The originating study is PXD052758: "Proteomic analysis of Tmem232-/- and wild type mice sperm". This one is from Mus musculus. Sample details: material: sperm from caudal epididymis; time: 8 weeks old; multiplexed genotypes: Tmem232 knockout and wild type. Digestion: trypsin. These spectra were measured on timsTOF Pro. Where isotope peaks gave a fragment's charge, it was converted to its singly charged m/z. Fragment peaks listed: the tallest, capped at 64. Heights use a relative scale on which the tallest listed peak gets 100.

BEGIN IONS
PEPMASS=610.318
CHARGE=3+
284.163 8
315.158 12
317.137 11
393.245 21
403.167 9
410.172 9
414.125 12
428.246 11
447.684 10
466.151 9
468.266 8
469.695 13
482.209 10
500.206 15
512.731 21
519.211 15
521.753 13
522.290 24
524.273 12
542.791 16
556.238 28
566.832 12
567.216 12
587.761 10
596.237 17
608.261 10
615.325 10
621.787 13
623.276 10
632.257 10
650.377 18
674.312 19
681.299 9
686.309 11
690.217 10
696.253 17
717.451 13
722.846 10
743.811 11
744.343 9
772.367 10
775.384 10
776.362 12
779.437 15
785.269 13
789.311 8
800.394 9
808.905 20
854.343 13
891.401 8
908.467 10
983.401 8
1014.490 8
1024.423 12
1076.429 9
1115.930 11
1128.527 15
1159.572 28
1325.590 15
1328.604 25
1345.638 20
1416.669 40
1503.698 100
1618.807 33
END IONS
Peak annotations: 393.245 y3, 522.290 y4, 650.377 y5, 779.437 y6, 908.467 y7, 1159.572 y9, 1345.638 y11, 1416.669 y12, 1503.698 y13, 808.905 y14++, 1328.604 y11-NH3, 800.394 y14-NH3++
Proposed peptide: IVISAGENHEEKEFVK, 99%
Mods: none
Matched intensity: 34%
Cleavages seen: 10 of 15
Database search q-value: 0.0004
Termini: one end was not made by the enzyme